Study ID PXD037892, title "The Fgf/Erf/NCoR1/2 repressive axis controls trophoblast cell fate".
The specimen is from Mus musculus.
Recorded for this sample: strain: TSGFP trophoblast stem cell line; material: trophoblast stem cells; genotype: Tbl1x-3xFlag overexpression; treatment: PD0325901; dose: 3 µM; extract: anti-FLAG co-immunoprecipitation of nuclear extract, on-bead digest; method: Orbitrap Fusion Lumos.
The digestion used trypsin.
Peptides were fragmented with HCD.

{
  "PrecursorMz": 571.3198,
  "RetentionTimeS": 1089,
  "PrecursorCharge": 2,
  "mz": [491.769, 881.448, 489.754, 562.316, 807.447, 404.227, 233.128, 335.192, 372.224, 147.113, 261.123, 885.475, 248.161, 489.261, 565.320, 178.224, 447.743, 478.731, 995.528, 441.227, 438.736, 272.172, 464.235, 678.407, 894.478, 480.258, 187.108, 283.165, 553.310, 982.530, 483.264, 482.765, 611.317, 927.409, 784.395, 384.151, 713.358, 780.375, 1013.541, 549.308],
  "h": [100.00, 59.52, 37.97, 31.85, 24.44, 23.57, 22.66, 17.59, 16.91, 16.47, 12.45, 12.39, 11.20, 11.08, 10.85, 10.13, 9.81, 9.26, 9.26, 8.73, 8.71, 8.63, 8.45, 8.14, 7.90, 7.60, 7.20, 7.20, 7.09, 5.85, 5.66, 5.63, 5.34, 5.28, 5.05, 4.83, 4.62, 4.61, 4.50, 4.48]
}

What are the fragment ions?
147.113 = y1 +K | 248.161 = y2 +T | 335.192 = y3 +S | 464.235 = y4 +E | 565.320 = b5 | 283.165 = b5^2 | 678.407 = b6 +L | 807.447 = b7 +E | 404.227 = b7^2 | 894.478 = b8 +S | 447.743 = b8^2 | 995.528 = b9 +T | 438.736 = b8-18^2 | 489.261 = b9-18^2 | 489.754 = b9-17^2 | 562.316 = precursor-18^2

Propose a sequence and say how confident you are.
1. RIGTHLESTK - 99%